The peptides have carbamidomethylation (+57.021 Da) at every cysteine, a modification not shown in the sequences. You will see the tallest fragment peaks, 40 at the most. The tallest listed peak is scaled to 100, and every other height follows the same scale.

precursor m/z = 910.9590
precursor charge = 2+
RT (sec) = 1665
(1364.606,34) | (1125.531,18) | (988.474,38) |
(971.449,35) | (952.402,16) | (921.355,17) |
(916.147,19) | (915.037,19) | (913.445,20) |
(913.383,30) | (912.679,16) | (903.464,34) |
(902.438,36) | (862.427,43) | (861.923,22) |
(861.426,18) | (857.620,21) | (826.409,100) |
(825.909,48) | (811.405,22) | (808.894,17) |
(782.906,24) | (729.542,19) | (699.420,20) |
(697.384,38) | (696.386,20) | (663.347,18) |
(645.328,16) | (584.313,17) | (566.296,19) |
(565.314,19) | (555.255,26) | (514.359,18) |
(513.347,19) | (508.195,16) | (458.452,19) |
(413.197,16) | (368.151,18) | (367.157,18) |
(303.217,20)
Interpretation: VAPDTVIHCEGEPIKR (prob. 0.90)
Mods: only the fixed ones; Formula: C78H129N23O25S; Precursor mass error: -11.9 ppm; Explained intensity: 35%; Cleavages seen: 7 of 15; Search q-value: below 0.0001; Neutral mass: 1819.903 Da; Termini: one end was not made by the enzyme
Assigned peaks:
303.217 y2
413.197 PDTV internal
513.347 y4
696.386 b7
699.420 y6
825.909 y14^2+
861.426 y15^2+
861.923 y15^2+ iso1
862.427 y15^2+ iso2
902.438 prec-NH3^2+
971.449 y8-NH3
988.474 y8
1125.531 y9

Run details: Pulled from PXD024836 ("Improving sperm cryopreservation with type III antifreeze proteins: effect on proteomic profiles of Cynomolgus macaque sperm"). Experimental condition: organism: Macaca fascicularis; material: sperm. Proteins were cut into peptides with trypsin. The peptides were measured on timsTOF Pro.